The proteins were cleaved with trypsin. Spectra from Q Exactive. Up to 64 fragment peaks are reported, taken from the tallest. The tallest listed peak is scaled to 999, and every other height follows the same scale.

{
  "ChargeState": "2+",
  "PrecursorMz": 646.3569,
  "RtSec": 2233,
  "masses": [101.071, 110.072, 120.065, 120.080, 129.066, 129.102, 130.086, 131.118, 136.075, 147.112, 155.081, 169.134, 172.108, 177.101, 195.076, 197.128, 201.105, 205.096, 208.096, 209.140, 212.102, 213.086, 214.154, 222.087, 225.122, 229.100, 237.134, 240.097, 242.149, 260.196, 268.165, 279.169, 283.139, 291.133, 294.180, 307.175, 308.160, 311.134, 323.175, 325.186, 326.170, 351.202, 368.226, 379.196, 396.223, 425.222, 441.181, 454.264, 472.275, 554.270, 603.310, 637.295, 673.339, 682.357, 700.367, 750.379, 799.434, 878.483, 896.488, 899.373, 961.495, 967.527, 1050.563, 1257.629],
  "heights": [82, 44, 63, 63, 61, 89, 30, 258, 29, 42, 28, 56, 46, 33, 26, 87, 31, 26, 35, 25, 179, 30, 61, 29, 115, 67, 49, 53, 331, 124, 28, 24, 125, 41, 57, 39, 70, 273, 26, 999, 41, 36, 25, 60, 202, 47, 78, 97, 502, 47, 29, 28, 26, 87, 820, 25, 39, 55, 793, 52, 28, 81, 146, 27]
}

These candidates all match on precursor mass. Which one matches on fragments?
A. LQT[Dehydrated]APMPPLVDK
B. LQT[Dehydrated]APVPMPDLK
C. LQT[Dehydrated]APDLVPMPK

B, sequence LQT[Dehydrated]APVPMPDLK. The b and y ion matches total 8 for A, 12 for B and 8 for C.

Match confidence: high
Fragment assignments: b3 325.186; y6 700.367; y8 896.488; y4 472.275; b2 242.149; b4 396.223; int. QT[Dehydrated] 212.102; y10 1050.563; int. QT[Dehydrated]A 283.139; y2 260.196; b2-NH3 225.122; y4-H2O 454.264; y1-H2O 129.102; y6-H2O 682.357; int. PV 197.128; Imm-Q 101.071; y9 967.527; int. PMPD 441.181; b3-NH3 308.160; int. PM 229.100; a2 214.154; b4-NH3 379.196; int. PVP 294.180; int. PV-CO 169.134; y8-H2O 878.483; int. PVPM 425.222; y1 147.112; int. PDL 326.170; y7 799.434; b3-H2O 307.175; int. T[Dehydrated]APV 351.202; int. PM-CO 201.105; int. PD 213.086; y1-NH3 130.086; y5 603.310; int. APV 268.165; int. T[Dehydrated]A 155.081; int. PVPMPD 637.295; a4 368.226